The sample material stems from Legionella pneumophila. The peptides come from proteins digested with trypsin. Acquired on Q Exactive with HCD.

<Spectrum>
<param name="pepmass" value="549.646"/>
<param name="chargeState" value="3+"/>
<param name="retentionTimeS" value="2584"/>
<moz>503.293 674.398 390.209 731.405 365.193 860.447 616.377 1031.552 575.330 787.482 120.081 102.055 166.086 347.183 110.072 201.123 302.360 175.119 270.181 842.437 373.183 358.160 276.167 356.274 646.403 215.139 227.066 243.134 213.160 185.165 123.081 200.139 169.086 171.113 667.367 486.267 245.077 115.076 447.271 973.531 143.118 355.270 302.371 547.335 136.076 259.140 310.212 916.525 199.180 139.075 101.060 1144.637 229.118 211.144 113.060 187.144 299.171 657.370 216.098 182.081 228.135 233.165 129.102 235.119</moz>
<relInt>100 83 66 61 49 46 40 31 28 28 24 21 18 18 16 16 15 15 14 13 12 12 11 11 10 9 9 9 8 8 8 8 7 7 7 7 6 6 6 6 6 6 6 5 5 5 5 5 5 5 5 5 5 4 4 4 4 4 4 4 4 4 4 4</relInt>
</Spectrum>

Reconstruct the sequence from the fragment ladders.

Precursor neutral mass is 1645.916 Da (m/z 549.646, charge state 3+).

y series, reading in from the C-terminus, initial value water plus a proton (19.018):
y1 175.119: +156.101 = R
y2 276.167: +101.048 = T
y3 390.209: +114.042 = N
y4 503.293: +113.084 = L/I
y5 616.377: +113.084 = L/I
y6 731.405: +115.028 = D
y7 860.447: +129.042 = E
y8 973.531: +113.084 = L/I
Last y -> MH+ (whole peptide): 673.39 = unidentified residues

Reading from the N-terminal end, the b series starts at a proton (1.007):
b2 228.135: +227.128 = a gap (could be A + R, or L/I + N, or Q + V, in either order)
b3 365.193: +137.058 = H
b5 575.330: +210.137 = a gap (could be L/I + P, in either order)
b6 674.398: +99.068 = V
b7 787.482: +113.084 = L/I
b8 916.525: +129.043 = E
b9 1031.552: +115.027 = D
b10 1144.637: +113.085 = L/I

Result: [gap 227.128]H[gap 210.137]VLEDLLNTR, incomplete where a mass is shown. L stands for leucine or isoleucine, which have the same mass.

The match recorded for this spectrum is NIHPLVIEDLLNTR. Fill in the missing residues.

227.128: NI, 227.127 by calculation
210.137: PL, 210.137 by calculation
Total: 1645.915 Da calculated, 1645.916 Da from the precursor.

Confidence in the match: firm
Fragment ions: 102.06 is immonium E, 110.07 is immonium H, 175.12 is y1, 185.17 is LV-CO internal, 200.14 is a2, 201.12 is DL-CO internal, 211.14 is PL internal, 213.16 is LV internal, 215.14 is IE-CO internal, 216.10 is NT internal, 227.07 is ED-H2O internal, 228.14 is b2, 229.12 is DL internal, 235.12 is HP internal, 243.13 is IE internal, 245.08 is ED internal, 259.14 is y2-NH3, 276.17 is y2, 310.21 is PLV internal, 347.18 is b3-H2O, 358.16 is IED internal, 365.19 is b3, 373.18 is y3-NH3, 390.21 is y3, 447.27 is HPLV internal, 486.27 is y4-NH3, 503.29 is y4, 547.34 is a5, 575.33 is b5, 616.38 is y5, 646.40 is a6, 657.37 is b6-NH3, 667.37 is PLVIED internal, 674.40 is b6, 731.41 is y6, 787.48 is b7, 842.44 is y7-H2O, 860.45 is y7, 916.53 is b8, 973.53 is y8, 1031.55 is b9, 1144.64 is b10